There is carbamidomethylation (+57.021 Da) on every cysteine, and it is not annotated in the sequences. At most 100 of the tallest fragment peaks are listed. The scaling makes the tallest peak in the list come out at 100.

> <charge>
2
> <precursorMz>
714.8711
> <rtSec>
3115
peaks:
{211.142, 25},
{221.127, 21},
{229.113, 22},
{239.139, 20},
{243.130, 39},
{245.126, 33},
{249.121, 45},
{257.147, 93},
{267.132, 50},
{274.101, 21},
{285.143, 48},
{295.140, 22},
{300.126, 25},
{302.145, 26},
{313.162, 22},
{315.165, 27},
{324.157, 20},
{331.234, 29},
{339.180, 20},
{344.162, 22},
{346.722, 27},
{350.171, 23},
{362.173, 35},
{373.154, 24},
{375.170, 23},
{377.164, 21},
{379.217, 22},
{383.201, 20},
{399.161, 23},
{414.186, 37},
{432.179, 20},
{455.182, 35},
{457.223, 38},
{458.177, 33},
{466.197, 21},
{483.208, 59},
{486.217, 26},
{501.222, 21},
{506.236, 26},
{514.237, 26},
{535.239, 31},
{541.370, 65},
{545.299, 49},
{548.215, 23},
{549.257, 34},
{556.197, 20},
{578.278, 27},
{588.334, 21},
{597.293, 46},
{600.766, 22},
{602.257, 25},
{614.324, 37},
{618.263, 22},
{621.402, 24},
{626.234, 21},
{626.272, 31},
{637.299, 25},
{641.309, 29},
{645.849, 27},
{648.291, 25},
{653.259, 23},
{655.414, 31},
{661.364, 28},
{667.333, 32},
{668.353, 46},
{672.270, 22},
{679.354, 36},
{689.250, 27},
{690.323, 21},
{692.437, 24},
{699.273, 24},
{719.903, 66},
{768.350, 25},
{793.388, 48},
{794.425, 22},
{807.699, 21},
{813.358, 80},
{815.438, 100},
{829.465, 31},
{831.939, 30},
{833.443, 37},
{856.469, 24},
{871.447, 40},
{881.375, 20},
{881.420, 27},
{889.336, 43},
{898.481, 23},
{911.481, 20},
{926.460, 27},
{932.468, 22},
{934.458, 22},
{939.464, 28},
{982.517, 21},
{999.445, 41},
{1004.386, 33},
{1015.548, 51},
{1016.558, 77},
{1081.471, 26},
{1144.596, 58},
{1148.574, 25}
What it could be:
  [+42.0106]-ELESICNPIIAK 90%
Backbone bonds with an ion: 7 of 11 | Precursor neutral mass: 1427.728 Da
Matched peaks:
y7: 815.438
a2: 257.147
y5: 541.370
b4-H2O: 483.208
y10: 1144.596
y9: 1015.548
b2-H2O: 267.132
b2: 285.143
b3: 414.186
y6: 655.414
y3: 331.234
b9-NH3: 1081.471
b4: 501.222

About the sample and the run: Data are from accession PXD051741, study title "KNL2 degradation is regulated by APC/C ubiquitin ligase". The sample analysed here came from Arabidopsis thaliana. Recorded for this sample: extract: IgG bead affinity purification, in-gel tryptic digest. The proteins underwent trypsin digestion. These spectra were measured on maXis.